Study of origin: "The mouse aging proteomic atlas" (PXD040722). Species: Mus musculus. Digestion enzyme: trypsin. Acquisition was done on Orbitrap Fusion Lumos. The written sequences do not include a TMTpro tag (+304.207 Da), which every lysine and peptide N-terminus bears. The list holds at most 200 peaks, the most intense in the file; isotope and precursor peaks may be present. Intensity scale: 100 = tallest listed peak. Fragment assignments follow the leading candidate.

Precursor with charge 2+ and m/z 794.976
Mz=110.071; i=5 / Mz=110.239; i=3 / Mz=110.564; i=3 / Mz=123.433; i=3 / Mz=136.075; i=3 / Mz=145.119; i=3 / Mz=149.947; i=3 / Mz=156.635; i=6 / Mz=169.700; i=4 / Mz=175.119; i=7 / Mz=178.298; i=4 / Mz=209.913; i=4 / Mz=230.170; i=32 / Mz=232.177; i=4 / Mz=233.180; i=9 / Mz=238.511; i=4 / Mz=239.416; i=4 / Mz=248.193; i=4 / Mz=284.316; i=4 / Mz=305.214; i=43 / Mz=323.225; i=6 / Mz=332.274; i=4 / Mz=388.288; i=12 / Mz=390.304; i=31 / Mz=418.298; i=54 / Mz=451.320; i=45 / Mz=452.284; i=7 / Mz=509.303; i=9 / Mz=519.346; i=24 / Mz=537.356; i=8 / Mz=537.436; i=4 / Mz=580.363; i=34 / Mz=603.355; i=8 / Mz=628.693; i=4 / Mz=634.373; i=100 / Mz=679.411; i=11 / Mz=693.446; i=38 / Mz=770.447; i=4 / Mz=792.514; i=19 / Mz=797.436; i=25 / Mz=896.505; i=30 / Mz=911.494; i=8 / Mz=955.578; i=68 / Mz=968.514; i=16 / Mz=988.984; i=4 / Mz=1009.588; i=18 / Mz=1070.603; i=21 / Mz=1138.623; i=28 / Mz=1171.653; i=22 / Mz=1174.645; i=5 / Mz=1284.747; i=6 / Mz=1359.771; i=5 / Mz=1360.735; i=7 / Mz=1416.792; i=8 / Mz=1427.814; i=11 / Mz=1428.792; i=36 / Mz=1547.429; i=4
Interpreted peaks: 136.075 [Imm-Y], 305.214 [tag ion], 390.304 [a1], 418.298 [b1], 451.320 [y1], 519.346 [b2], 580.363 [y2], 634.373 [b3], 693.446 [y3], 792.514 [y4], 797.436 [b4], 896.505 [b5], 955.578 [y5], 1009.588 [b6], 1070.603 [y6], 1138.623 [b7], 1171.653 [y7]
Likeliest peptide: ITN[Deamidated]YVIEK (prob. 0.50); alternatively ITN[Deamidated]YVLEK (prob. 0.50)
Measured neutral mass: 1587.937 Da